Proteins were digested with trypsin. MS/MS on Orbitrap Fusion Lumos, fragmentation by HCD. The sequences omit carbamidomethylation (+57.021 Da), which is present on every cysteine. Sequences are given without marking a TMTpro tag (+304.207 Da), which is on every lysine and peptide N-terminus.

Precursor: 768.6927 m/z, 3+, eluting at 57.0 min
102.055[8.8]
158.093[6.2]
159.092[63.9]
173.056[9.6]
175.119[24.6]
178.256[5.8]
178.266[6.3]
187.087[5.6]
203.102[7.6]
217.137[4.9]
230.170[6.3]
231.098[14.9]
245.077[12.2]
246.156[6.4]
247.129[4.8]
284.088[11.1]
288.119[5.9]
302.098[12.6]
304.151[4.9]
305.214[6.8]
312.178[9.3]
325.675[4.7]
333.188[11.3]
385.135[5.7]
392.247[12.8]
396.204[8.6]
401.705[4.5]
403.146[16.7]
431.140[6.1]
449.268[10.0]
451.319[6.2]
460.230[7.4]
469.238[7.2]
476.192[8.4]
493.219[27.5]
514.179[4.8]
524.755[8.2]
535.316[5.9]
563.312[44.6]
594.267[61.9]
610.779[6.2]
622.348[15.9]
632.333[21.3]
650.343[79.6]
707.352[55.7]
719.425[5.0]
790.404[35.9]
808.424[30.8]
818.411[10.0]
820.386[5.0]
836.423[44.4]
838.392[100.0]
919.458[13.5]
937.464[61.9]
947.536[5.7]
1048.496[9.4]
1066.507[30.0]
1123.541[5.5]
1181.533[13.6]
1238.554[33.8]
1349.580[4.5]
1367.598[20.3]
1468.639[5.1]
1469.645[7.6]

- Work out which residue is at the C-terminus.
  Arginine, i.e. R.

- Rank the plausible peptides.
  SGNSWTEGDEVMLTCSAR
How sure: 0.99

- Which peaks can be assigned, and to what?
  y1+ (175.12); y2+ (246.16); y3+ (333.19); y4+ (493.22); y5+ (594.27); y6+ (707.35); y7+ (838.39); y8++ (469.24); y10+ (1181.53); y13+ (1468.64); b1+ (392.25); b2+ (449.27); b3+ (563.31); b4+ (650.34); b5+ (836.42); b6+ (937.46); b7+ (1066.51); b8+ (1123.54); b9+ (1238.55); b10+ (1367.60); y1-NH3+ (158.09); y4-NH3+ (476.19); y7-H2O+ (820.39); y8-H2O++ (460.23); y9-H2O++ (524.76); y11-H2O++ (610.78); b4-H2O+ (632.33); b5-H2O+ (818.41); b6-H2O+ (919.46); b7-H2O+ (1048.50); a3+ (535.32); a4+ (622.35); a5+ (808.42); GD internal (173.06); TE-CO internal (203.10); TE internal (231.10); DE internal (245.08); EGD-H2O internal (284.09); TEG internal (288.12); EGD internal (302.10); TEGD internal (403.15); EGDE internal (431.14); E immonium (102.06); W immonium (159.09); intact tag (305.21); y13+ isotope (1469.65)